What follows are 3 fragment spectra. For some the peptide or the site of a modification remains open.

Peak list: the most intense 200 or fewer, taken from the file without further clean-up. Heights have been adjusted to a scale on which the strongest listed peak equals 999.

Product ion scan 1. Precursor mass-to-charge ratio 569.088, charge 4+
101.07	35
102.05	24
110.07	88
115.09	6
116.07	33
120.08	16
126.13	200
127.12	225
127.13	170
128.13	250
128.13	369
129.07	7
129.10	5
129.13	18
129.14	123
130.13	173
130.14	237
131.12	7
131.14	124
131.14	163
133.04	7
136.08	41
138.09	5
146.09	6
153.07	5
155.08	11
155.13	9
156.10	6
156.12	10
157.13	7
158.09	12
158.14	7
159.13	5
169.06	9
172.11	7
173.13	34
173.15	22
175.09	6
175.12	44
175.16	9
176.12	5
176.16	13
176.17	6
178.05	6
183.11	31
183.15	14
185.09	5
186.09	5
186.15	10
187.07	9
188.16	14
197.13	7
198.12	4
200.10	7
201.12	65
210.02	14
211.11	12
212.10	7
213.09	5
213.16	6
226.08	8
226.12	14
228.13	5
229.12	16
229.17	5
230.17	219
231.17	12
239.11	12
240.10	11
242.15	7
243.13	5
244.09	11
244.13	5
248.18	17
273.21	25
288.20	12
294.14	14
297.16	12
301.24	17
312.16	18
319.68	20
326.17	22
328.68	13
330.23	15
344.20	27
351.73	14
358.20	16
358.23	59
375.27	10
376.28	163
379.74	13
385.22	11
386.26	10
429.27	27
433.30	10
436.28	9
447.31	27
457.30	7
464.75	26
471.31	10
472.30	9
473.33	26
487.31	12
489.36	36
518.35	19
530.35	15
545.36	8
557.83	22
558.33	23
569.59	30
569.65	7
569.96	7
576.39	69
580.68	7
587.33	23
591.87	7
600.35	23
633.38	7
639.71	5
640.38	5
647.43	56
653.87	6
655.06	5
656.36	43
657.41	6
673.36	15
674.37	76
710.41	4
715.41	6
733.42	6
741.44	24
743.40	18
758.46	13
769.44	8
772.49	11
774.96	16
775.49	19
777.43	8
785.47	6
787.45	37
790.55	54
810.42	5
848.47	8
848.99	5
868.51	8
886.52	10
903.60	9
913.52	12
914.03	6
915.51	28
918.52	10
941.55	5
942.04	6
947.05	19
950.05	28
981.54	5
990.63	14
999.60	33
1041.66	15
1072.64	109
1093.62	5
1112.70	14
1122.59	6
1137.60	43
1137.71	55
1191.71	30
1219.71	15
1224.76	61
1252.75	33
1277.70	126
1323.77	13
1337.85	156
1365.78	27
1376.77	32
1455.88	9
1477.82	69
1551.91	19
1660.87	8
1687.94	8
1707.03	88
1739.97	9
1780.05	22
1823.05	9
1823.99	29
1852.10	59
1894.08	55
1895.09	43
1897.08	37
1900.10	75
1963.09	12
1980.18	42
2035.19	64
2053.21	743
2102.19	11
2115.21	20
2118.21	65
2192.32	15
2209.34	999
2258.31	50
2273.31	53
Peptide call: [+229.1629]-QLEK[+229.1629]DFSSM[+15.9949]K[+229.1629]K[+229.1629] 0.90
Share of listed intensity explained: 36%
Protein's organism: Homo sapiens
Residues whose order the peaks leave open: K4-D5, S8-K10
Annotated peaks: 128.13 is reporter, 128.13 is reporter, 130.14 is reporter, 127.12 is reporter, 230.17 is cleaved tag, 126.13 is reporter, 130.13 is reporter, 127.13 is reporter, 376.28 is y1, 131.14 is reporter, 131.14 is reporter, 129.14 is reporter, 1072.64 is b5, 1852.10 is y10-CH4SO, 358.23 is b1, 1137.71 is y6-CH4SO, 101.07 is imm. Q, 1191.71 is a6, 950.05 is y10-NH3++, 102.05 is imm. E, 600.35 is b3, 129.13 is reporter, 120.08 is imm. F, 330.23 is a1, 1219.71 is b6, 990.63 is y5-CH4SO, 231.17 is cleaved tag M+1, 471.31 is b2, 903.60 is y4-CH4SO, 653.87 is b7++

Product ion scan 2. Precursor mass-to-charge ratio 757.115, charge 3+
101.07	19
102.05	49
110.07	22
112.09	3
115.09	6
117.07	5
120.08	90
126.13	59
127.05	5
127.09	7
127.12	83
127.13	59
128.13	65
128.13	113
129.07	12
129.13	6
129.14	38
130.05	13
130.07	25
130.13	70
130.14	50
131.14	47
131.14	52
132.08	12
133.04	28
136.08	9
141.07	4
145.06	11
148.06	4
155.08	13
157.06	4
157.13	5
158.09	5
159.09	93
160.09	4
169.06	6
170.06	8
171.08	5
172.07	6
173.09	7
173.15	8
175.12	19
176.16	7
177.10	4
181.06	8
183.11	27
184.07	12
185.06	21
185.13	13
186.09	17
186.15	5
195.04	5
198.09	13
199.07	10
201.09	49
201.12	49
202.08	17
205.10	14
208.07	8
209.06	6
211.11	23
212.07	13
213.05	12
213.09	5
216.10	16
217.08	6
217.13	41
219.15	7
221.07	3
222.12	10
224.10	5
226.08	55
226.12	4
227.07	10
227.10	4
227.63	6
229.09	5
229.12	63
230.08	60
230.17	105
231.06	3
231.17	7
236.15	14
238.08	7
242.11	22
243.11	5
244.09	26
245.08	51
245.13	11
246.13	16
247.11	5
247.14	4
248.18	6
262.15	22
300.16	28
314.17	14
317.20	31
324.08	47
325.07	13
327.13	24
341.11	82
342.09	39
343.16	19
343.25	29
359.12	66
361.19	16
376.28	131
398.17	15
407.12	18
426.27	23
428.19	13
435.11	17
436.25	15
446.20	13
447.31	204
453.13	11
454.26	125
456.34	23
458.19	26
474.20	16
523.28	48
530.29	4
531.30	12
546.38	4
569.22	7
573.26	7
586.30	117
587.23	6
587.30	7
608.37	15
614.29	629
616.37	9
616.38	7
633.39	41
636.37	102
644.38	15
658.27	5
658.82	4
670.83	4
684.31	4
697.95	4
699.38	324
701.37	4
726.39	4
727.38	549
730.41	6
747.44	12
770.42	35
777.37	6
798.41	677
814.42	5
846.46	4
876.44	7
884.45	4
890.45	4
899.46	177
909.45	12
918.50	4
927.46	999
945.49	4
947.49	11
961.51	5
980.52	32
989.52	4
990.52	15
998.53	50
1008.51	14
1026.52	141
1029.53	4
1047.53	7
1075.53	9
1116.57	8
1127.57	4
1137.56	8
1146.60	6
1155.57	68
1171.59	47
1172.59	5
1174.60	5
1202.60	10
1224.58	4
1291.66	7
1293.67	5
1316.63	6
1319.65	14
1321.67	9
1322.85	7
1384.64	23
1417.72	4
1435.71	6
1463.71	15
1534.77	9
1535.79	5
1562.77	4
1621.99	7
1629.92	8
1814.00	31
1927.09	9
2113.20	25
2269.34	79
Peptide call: [+229.1629]-LLPSPLK[+229.1629]DAVEVSTWR 0.45; else other 0.55
Annotated peaks: 128.13 is reporter, 230.17 is cleaved tag, 159.09 is imm. W, 127.12 is reporter, 2269.34 is prec, 130.13 is reporter, 128.13 is reporter, 126.13 is reporter, 127.13 is reporter, 131.14 is reporter, 130.14 is reporter, 102.05 is imm. E, 131.14 is reporter, 129.14 is reporter, 1814.00 is y14, 343.25 is b1, 456.34 is b2, 175.12 is y1, 947.49 is y8, 1927.09 is y15, 1629.92 is y12, 1621.99 is b11, 1322.85 is b8, 231.17 is cleaved tag M+1, 129.13 is reporter, 158.09 is y1-NH3, 160.09 is imm. W M+1, 112.09 is imm. R-NH3

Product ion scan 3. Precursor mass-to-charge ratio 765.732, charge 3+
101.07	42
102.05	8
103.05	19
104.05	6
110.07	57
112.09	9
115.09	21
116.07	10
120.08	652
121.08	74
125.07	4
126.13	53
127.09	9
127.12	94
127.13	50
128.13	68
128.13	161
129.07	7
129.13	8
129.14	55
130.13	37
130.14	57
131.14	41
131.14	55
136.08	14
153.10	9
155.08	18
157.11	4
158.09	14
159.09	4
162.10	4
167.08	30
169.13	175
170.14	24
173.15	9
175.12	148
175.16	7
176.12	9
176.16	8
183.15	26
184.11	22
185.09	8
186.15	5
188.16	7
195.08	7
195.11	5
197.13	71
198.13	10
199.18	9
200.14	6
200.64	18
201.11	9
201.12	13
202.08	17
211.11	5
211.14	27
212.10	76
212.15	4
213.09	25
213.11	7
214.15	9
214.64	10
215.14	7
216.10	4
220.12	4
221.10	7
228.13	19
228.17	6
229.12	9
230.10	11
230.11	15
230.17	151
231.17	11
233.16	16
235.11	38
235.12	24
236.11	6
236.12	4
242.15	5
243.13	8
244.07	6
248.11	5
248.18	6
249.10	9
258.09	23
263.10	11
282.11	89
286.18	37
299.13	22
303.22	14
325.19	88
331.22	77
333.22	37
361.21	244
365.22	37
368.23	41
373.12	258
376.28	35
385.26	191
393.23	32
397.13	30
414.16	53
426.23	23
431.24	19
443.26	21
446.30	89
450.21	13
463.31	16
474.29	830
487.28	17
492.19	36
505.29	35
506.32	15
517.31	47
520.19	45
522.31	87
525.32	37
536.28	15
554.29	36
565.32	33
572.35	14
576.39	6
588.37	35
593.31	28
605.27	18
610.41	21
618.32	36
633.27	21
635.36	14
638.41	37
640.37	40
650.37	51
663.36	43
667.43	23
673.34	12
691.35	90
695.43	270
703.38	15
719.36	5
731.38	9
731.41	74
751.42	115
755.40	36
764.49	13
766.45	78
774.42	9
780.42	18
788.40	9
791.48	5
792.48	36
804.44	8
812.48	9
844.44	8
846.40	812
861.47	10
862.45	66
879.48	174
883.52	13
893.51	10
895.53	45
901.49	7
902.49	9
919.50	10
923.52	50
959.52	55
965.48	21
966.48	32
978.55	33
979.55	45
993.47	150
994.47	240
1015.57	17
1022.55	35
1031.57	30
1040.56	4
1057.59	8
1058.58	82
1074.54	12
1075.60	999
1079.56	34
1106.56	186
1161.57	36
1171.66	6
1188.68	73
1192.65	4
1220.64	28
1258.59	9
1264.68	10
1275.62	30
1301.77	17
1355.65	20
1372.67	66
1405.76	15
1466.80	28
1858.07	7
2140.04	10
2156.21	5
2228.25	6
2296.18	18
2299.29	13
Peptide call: [+229.1629]-TPPLGPMPNSDIDLSNLER 0.90
Share of listed intensity explained: 19%
Protein's organism: Homo sapiens
Residues whose order the peaks leave open: I12-D13, S15-E18
Annotated peaks: 695.43 is b5, 128.13 is reporter, 230.17 is cleaved tag, 175.12 is y1, 127.12 is reporter, 331.22 is b1, 731.41 is y6, 128.13 is reporter, 1372.67 is y12, 130.14 is reporter, 959.52 is y8, 131.14 is reporter, 129.14 is reporter, 126.13 is reporter, 127.13 is reporter, 923.52 is b7, 895.53 is a7, 131.14 is reporter, 638.41 is b4, 525.32 is b3, 130.13 is reporter, 618.32 is y5, 1161.57 is y10, 792.48 is b6, 1275.62 is y11, 667.43 is a5, 610.41 is a4, 1355.65 is y12-NH3, 158.09 is y1-NH3, 303.22 is a1, 764.49 is a6, 1074.54 is y9, 231.17 is cleaved tag M+1, 176.12 is y1 M+1, 1258.59 is y11-NH3, 112.09 is imm. R-NH3, 102.05 is imm. E, 129.13 is reporter, 104.05 is imm. M, 157.11 is y1-H2O

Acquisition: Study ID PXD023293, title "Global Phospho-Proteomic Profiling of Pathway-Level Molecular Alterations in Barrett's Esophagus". The sample comes from Homo sapiens. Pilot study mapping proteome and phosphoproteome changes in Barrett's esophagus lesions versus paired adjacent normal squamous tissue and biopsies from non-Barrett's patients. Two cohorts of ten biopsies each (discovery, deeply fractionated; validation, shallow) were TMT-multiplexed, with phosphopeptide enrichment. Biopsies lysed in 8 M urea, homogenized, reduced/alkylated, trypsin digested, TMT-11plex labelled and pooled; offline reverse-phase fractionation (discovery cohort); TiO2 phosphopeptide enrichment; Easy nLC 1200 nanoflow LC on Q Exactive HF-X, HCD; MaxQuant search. Digestion: trypsin. Which instrument? Q Exactive HF-X. Note that fragments of known charge are reported as if singly charged.